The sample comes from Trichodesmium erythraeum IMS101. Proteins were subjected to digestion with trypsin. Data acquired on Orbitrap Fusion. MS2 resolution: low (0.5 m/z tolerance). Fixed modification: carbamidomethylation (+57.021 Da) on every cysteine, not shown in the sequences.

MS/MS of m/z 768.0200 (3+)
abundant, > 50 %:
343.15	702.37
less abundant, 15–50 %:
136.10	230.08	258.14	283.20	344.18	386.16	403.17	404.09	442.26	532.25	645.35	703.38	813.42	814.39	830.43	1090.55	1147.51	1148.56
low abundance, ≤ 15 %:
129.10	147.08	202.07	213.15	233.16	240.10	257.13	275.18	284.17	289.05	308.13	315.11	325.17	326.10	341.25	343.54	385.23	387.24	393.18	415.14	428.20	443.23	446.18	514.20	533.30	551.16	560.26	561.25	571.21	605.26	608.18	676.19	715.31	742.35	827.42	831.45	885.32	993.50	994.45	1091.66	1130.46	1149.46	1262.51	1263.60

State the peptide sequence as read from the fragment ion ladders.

A precursor at m/z 768.0200 with charge 3+ means a neutral mass of 2301.038 Da.

We read the y series from the C-terminus, starting from water plus a proton (19.018):
y1 147.08: +128.06 = K/Q
y2 275.18: +128.10 = K/Q
y3 403.17: +127.99 = K/Q
y4 532.25: +129.08 = E
y5 645.35: +113.10 = L/I
y6 702.37: +57.02 = G
y7 830.43: +128.06 = K/Q
y8 993.50: +163.07 = Y
y9 1090.55: +97.05 = P
y10 1147.51: +56.96 = G
y11 1262.51: +115.00 = D
How far from the last y ion to MH+? 1039.54 = a stretch of undetermined residues

b series (read from the N-terminus; start 1.007, a proton):
b2 230.08: +229.07 = a gap consistent with D + N, or K/Q + T
b3 343.15: +113.07 = L/I
b4 442.26: +99.11 = V
b5 605.26: +163.00 = Y

From b 605.26, y 1262.51 and the neutral mass: 435.28 = a stretch of undetermined residues

The steps fix {229.07}LVY{435.28}DGPY(K/Q)GLE(K/Q)(K/Q)(K/Q), where a mass stands for residues that they leave open. L is written for L/I.

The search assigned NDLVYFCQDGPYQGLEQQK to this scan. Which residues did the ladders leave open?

229.07 Da is ND, whose residues add up to 229.070.
435.28 Da is FC(+57.02)Q, whose residues add up to 435.158.
Total: 2301.037 Da calculated, 2301.038 Da from the precursor.

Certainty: 0.99
Fragment ions: {"129.10": "y1-H2O", "136.10": "imm. Y", "147.08": "y1", "202.07": "a2 or y3++", "230.08": "b2", "257.13": "y2-H2O", "258.14": "y2-NH3", "275.18": "y2", "315.11": "a3", "325.17": "b3-H2O", "326.10": "b3-NH3", "343.15": "b3", "385.23": "y3-H2O", "386.16": "y3-NH3", "403.17": "y3", "442.26": "b4", "532.25": "y4", "533.30": "y4 M+1", "605.26": "b5", "645.35": "y5", "702.37": "y6", "703.38": "y6 M+1", "813.42": "y7-NH3", "830.43": "y7", "993.50": "y8", "1090.55": "y9", "1091.66": "y9 M+1", "1147.51": "y10", "1262.51": "y11", "1263.60": "y11 M+1"}